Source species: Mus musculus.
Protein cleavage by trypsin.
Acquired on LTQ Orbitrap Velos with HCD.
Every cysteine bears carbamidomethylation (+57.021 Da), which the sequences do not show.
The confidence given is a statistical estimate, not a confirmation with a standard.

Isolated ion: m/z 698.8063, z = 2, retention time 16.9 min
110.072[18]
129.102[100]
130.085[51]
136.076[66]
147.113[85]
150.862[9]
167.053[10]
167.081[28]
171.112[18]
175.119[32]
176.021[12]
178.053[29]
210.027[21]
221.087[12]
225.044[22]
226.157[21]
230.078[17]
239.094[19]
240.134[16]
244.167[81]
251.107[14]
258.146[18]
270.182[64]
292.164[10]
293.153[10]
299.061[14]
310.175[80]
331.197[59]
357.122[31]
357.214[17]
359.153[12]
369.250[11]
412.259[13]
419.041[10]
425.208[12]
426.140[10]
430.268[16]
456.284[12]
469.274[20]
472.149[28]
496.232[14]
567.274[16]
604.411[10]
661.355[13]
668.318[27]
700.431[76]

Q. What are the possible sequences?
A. (pyro)-QMNDEKTAADYK
Reliability: 0.99

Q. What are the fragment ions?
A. y1-H2O 129.10; y1 147.11; y2 310.18; Imm-Y 136.08; y1-NH3 130.09; b3 357.12; b4 472.15; y6 668.32; y5 567.27; y4 496.23; y3 425.21; int. TAAD 359.15; y2-H2O 292.16; y2-NH3 293.15

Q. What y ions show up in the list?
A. y1, y2, y3, y4, y5 and y6.